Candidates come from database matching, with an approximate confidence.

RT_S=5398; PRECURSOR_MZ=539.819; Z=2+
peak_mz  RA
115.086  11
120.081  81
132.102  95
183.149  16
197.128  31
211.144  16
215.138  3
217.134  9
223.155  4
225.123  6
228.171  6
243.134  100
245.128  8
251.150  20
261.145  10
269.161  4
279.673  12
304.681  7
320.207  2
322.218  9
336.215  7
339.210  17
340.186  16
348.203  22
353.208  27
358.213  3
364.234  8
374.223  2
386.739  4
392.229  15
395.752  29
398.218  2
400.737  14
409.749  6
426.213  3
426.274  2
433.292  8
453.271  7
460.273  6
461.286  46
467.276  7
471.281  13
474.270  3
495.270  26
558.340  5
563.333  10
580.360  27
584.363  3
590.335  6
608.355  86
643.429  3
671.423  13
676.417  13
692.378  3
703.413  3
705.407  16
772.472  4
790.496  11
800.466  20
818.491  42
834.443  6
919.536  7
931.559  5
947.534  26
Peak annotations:
243.134  y2-H2O
132.102  y1
608.355  b5
120.081  imm(F)
461.286  int(PLHL)
818.491  b7
580.360  a5
353.208  b6^2+
495.270  b4
947.534  b8
348.203  int(PLH)
251.150  int(LH)
211.144  int(PL)
340.186  int(PLE)
183.149  int(PL-CO)
705.407  b6
671.423  int(PLHLPL)
471.281  y4
790.496  a7
261.145  y2
217.134  a2
364.234  int(LHL)
245.128  b2
467.276  a4
919.536  a8
304.681  b5^2+
453.271  y4-H2O
409.749  b7^2+
558.340  int(PLHLP)
931.559  y8
223.155  int(LH-CO)
703.413  y6-H2O
358.213  b3
474.270  b8^2+
584.363  y5
Proposed sequence: FPLHLPLEL
Conf.: almost certain
Modifications: none | Chemical formula: C54H83N11O12 | Share of listed intensity explained: 76% | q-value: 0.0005 | Protein: MAP kinase-activating death domain protein (MADD, Q8WXG6) | Organism: Homo sapiens | Observed mass: 1077.623 Da | Residues whose order the peaks leave open: none

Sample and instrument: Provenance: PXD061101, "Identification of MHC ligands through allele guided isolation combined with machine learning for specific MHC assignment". The material is from Homo sapiens. Experimental condition: strain: LP-1; material: cell line MHC class I immunopeptides; extract: 35% acetonitrile C18 elution. No protease was used to prepare these peptides. Acquired on Q Exactive with HCD.